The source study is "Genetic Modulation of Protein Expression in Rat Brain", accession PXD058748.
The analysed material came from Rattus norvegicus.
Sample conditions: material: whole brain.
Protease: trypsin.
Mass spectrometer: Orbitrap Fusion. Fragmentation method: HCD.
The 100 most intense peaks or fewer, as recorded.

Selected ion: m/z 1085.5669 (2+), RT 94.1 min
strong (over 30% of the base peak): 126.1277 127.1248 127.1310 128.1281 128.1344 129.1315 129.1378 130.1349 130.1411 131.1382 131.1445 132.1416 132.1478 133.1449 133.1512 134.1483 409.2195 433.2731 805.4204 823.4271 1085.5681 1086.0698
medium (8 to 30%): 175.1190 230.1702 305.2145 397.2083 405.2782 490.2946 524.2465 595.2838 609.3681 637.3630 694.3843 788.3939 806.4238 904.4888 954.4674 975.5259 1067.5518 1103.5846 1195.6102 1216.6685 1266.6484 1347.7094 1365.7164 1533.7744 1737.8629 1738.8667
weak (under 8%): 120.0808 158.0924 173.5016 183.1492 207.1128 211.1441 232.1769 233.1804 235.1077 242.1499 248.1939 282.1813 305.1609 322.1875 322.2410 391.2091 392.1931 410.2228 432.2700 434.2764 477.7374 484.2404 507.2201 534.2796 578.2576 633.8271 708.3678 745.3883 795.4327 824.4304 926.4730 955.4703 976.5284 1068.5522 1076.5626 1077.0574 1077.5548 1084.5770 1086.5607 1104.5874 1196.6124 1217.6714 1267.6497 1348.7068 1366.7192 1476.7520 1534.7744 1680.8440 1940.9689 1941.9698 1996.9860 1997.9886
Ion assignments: y1 = 175.1190, y2 = 322.1875, y3 = 409.2195, y4 = 524.2465, y5 = 595.2838, y6 = 708.3678, y7 = 805.4204, y8 = 904.4888, y9 = 975.5259, y10 = 1103.5846, y11 = 1216.6685, y12 = 1347.7094, y13 = 1476.7520, y14 = 1533.7744, y15 = 1680.8440, y16 = 1737.8629, b1 = 433.2731, b2 = 490.2946, b3 = 637.3630, b4 = 694.3843, b5 = 823.4271, b6 = 954.4674, b7 = 1067.5518, b8 = 1195.6102, b9 = 1266.6484, b10 = 1365.7164, y1-NH3 = 158.0924, y2-NH3 = 305.1609, y3-H2O = 391.2091, y3-NH3 = 392.1931, y4-NH3 = 507.2201, y5-NH3 = 578.2576, y7-NH3 = 788.3939, a1 = 405.2782, a3 = 609.3681, a5 = 795.4327, a6 = 926.4730, p-H2O 2+ = 1076.5626, p-NH3 2+ = 1077.0574, p 2+ = 1085.5681, int. PL-CO = 183.1492, int. SF-CO = 207.1128, int. PL = 211.1441, int. SF = 235.1077, int. LQ = 242.1499, int. PLA = 282.1813, int. PLAD = 397.2083, int. PLADS = 484.2404, F immonium = 120.0808, cleaved tag = 305.2145, reporter ion = 126.1277, reporter ion = 127.1248, reporter ion = 127.1310, reporter ion = 128.1281, reporter ion = 128.1344, reporter ion = 129.1315, reporter ion = 129.1378, reporter ion = 130.1349, reporter ion = 130.1411, reporter ion = 131.1382, reporter ion = 131.1445, reporter ion = 132.1416, reporter ion = 132.1478, reporter ion = 133.1449, reporter ion = 133.1512, reporter ion = 134.1483, y3 isotope = 410.2228, b1 isotope = 434.2764, y7 isotope = 806.4238, b5 isotope = 824.4304, b6 isotope = 955.4703, y9 isotope = 976.5284, b7 isotope = 1068.5522, p-NH3 2+ isotope = 1077.5548, p 2+ isotope = 1086.0698, y10 isotope = 1104.5874, b8 isotope = 1196.6124, y11 isotope = 1217.6714, b9 isotope = 1267.6497, y12 isotope = 1348.7068, b10 isotope = 1366.7192, y14 isotope = 1534.7744, y16 isotope = 1738.8667
Candidate: (+304.21)-QGFGEMLQAVPLADSFR
Probability correct: 0.99
Chemical formula: C91[13C]7H153N23[15N]2O28S; Monoisotopic mass: 2169.1213 Da; Intensity explained: 95%; Taxon: Rattus norvegicus; Precursor neutral mass: 2169.119 Da; Residues whose order the peaks leave open: none